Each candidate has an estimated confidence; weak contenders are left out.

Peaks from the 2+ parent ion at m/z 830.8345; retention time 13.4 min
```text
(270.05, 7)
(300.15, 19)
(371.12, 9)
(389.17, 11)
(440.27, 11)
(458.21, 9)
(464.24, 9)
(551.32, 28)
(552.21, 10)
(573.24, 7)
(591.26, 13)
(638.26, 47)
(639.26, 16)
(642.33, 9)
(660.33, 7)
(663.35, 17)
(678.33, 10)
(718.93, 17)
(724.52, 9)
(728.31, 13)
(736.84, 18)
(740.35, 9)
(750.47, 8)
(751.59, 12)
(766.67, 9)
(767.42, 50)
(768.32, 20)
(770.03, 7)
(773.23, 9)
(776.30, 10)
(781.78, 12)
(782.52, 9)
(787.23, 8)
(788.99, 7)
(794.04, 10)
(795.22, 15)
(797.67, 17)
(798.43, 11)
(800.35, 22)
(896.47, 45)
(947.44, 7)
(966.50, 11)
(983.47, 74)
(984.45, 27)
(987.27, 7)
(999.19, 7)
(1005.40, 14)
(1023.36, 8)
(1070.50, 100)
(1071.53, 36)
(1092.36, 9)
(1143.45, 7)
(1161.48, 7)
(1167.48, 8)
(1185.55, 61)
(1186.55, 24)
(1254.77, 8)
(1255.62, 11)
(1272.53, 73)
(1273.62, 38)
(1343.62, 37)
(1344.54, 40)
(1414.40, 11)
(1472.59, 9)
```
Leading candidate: TSEASN(+0.98)SSEESSSETK [0.99]
Modified residues: deamidation on N6; Formula: C62H101N17O36; Monoisotopic mass: 1659.6595 Da; Precursor mass error: -3.0 ppm; Bond coverage: 11 of 15; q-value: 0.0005; Precursor neutral mass: 1659.654 Da; Residues whose order the peaks leave open: T1-S2, S13-K16
Fragment annotation:
1070.50: y10
983.47: y9
1272.53: y12
1185.55: y11
767.42: y7
638.26: y6
896.47: y8
1273.62: y12 13C
1343.62: y13
1071.53: y10 13C
551.32: y5
984.45: y9 13C
1186.55: y11 13C
768.32: y7 13C
300.15: b3-H2O
736.84: y14++
663.35: y13-H2O++
639.26: y6 13C
1005.40: b10-H2O
591.26: b6
389.17: b4
1255.62: y12-NH3
966.50: y9-NH3
552.21: y5 13C
678.33: b7
464.24: y4
1472.59: y14
1092.36: b11-H2O
458.21: b5-H2O
371.12: b4-H2O
1167.48: y11-H2O
750.47: y7-NH3
1023.36: b10
660.33: b7-H2O
573.24: b6-H2O

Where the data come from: Species listed for the study: Mesomycoplasma hyopneumoniae 232 and Mycoplasma feriruminatoris. Conditions of this sample: strain: 232; material: cells; medium: Hayflick medium without glucose with 0.5% sodium pyruvate; time: 48 h growth. Enzyme: trypsin. Spectra were acquired by CID fragmentation; the instrument was LTQ Orbitrap Velos. Fragments were measured at unit resolution, so match them within 0.5 m/z.